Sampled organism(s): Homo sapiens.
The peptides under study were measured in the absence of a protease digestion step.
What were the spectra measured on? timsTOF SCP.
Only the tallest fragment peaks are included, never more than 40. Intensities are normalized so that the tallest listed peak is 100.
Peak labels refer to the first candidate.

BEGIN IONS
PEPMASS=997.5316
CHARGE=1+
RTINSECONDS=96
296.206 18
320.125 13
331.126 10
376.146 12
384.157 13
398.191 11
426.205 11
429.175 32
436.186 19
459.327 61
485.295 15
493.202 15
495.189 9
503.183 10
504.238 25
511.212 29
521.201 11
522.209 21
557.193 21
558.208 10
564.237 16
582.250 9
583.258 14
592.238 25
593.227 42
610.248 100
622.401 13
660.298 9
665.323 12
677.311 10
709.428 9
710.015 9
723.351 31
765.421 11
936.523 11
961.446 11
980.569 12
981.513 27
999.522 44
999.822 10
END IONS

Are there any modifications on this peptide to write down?
Nope.

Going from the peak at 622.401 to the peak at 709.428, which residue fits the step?
A gap of 87.027 fits serine (S), residue mass 87.032.

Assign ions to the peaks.
mz,ion
459.327,y4
622.401,y5 +Y
709.428,y6 +S
376.146,b4
610.248,b6 +YA
723.351,b7 +I
521.201,b5-H2O
592.238,b6-H2O
593.227,b6-NH3
582.250,a6
436.186,int NSYA

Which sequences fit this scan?
SSNSYAIKK (99%)